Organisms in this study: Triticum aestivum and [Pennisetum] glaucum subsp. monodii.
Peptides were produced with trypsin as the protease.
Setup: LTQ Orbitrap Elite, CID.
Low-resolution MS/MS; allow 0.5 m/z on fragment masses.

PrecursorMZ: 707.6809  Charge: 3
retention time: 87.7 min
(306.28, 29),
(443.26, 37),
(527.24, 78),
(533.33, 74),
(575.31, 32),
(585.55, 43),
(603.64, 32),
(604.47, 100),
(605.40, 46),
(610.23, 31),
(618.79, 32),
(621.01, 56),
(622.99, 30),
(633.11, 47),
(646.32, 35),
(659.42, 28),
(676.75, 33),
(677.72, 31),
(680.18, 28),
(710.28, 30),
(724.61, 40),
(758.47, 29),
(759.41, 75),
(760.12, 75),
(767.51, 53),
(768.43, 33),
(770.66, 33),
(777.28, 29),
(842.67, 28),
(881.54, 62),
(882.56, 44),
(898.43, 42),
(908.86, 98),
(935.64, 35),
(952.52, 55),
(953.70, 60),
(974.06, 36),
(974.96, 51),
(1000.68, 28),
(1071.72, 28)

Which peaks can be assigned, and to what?
y_2 +MR (306.28), y_4 +QV (533.33), y_5 +A (604.47), y_6 +Y (767.51), y_7 +N (881.54), y_8 +A (952.52), y_12^2+ (676.75), b_4 (443.26), b_8 (898.43), b_11^2+ +TAV (585.55), b_12^2+ +A (621.01), b_14^2+ +NY (759.41), b_17^2+ +AQV (908.86), b_18^2+ +M (974.06), y_5 iso1 (605.40), y_6 iso1 (768.43), y_7 iso1 (882.56)

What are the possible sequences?
- ITIDPDDQTAVANYAQVMR [near certain, 99%]

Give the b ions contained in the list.
b4, b8, b11, b12, b14, b17 and b18.

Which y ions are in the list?
y2, y4, y5, y6, y7, y8 and y12.

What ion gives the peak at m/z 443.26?
The signal at m/z 443.26 corresponds to b_4, namely the first 4 residues (ITID), charge 1+.